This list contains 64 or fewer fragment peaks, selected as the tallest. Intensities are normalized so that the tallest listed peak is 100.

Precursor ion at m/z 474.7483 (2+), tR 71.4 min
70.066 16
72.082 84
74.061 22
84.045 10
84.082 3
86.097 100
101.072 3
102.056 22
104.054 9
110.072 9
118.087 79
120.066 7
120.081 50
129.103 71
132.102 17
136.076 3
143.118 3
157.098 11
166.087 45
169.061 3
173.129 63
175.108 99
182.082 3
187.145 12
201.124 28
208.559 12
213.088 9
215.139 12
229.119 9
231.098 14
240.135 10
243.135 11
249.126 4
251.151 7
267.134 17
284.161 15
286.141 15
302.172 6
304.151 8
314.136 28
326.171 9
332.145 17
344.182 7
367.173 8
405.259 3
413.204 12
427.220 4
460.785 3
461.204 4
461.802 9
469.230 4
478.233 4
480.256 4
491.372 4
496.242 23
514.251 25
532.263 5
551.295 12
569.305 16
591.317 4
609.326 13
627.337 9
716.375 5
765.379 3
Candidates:
#1 SLTETIEGV: very strong
Calculated monoisotopic mass: 947.4811 Da | Intensity explained: 63% | Bonds covered: 6 of 8 | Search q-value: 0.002 | Source protein: Complement factor B (CFB, P00751) | Measured neutral mass: 947.482 Da
Assignments: imm(V) (72.082), imm(T) (74.061), imm(E-H2O) (84.045), imm(L/I) (86.097), imm(E) (102.056), y1 (118.087), y2-H2O (157.098), a2 (173.129), y2 (175.108), LT-CO internal (187.145), b2 (201.124), TE-H2O internal (213.088), LT internal (215.139), TE internal (231.098), IE internal (243.135), b3-H2O (284.161), y3-H2O (286.141), b3 (302.172), y3 (304.151), TET-H2O internal (314.136), LTE-H2O internal (326.171), TET internal (332.145), LTE internal (344.182), b4-H2O (413.204), b5-H2O (514.251), b5 (532.263), b6-H2O (627.337)

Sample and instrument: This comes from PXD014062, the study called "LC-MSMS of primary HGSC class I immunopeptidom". Taxon: Homo sapiens. Tumor homogenized in CHAPS lysis buffer; MHC class I peptides immunoprecipitated with W6/32 antibody beads, dried; nano-LC C18 56-min gradient on Q Exactive HF, data-dependent top-20 MS/MS. Sample details: material: ovarian tumor tissue; clinical group: high-grade serous ovarian carcinoma; extract: MHC class I immunoprecipitated peptides (W6/32). The samples were not digested with a protease. Mass spectrometer: Q Exactive HF.